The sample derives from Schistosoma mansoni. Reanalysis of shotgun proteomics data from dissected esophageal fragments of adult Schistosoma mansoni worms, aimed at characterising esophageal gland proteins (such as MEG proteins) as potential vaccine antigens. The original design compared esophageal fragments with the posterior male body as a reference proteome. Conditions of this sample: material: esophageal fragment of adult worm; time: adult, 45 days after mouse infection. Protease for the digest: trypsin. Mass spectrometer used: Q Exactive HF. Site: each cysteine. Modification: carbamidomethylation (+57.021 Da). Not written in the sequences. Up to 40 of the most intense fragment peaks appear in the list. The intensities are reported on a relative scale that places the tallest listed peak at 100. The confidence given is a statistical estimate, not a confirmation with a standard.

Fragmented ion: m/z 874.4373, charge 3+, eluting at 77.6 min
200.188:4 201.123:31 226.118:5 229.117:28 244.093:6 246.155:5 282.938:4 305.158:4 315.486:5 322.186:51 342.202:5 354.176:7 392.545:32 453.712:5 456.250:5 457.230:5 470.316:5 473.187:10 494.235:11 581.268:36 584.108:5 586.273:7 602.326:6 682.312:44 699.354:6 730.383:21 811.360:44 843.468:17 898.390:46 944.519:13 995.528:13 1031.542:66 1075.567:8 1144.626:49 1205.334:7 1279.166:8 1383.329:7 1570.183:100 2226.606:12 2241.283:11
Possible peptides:
1) SSFPQQSTDSDAILLSTLQNEIAR 90%
Calculated mass: 2620.2980 Da
Precursor error: -3.0 ppm
Share of listed intensity explained: 24%
Bond coverage: 7 of 23
Neutral mass: 2620.290 Da
Matched peaks: 1031.54 y9, 1144.63 y10, 730.38 y6, 843.47 y7, 944.52 y8, 354.18 internal PQQ, 602.33 y5, 246.16 y2